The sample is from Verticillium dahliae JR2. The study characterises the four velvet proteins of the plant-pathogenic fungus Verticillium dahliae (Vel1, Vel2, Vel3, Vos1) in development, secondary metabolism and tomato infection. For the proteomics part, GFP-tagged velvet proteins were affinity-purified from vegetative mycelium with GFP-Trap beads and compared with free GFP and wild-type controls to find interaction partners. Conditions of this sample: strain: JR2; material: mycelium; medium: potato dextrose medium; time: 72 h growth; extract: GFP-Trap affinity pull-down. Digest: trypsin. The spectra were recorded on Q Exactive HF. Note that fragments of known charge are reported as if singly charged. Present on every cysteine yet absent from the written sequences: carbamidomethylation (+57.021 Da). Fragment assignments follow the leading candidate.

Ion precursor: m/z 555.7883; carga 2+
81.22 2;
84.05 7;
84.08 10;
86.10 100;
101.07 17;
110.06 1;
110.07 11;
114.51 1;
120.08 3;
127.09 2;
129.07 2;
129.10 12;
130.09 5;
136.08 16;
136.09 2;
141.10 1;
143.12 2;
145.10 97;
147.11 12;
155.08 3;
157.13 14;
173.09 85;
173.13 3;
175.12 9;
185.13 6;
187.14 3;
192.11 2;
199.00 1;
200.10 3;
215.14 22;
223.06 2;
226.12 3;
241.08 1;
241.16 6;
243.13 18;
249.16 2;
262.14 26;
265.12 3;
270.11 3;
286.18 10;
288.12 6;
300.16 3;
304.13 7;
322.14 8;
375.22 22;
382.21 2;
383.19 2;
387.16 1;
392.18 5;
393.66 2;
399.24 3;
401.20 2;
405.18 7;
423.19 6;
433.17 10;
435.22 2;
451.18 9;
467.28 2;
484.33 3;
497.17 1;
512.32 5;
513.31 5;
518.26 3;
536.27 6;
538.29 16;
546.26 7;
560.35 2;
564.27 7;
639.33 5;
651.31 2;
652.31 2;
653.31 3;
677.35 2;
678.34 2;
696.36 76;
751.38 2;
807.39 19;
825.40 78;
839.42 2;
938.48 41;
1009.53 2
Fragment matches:
| m/z | ion |
|---|---|
| 84.05 | Imm-E-18 |
| 84.08 | Imm-K-17 |
| 86.10 | Imm-L/I |
| 129.10 | y1-18 |
| 130.09 | y1-17 |
| 136.08 | Imm-Y |
| 145.10 | a2 |
| 147.11 | y1 |
| 155.08 | b2-18 |
| 157.13 | AI-28 internal |
| 173.09 | b2 |
| 185.13 | AI internal |
| 215.14 | IE-28 internal |
| 243.13 | IE internal |
| 262.14 | y2 |
| 265.12 | TY internal |
| 270.11 | EGT-18 internal |
| 286.18 | b3 |
| 288.12 | EGT internal |
| 300.16 | IEG internal |
| 304.13 | GTY-18 internal |
| 322.14 | GTY internal |
| 375.22 | y3 |
| 401.20 | IEGT internal |
| 435.22 | GTYI internal |
| 451.18 | EGTY internal |
| 538.29 | y4 |
| 639.33 | y5 |
| 678.34 | y6-18 |
| 696.36 | y6 |
| 807.39 | y7-18 |
| 825.40 | y7 |
| 938.48 | y8 |
| 1009.53 | y9 |
Best match: TAIEGTYIDK
Reliability: 99%
Modified residues: none
Monoisotopic mass: 1109.5605 Da
Precursor error: +1.4 ppm
Organism: Verticillium dahliae
Order not shown by the fragments: none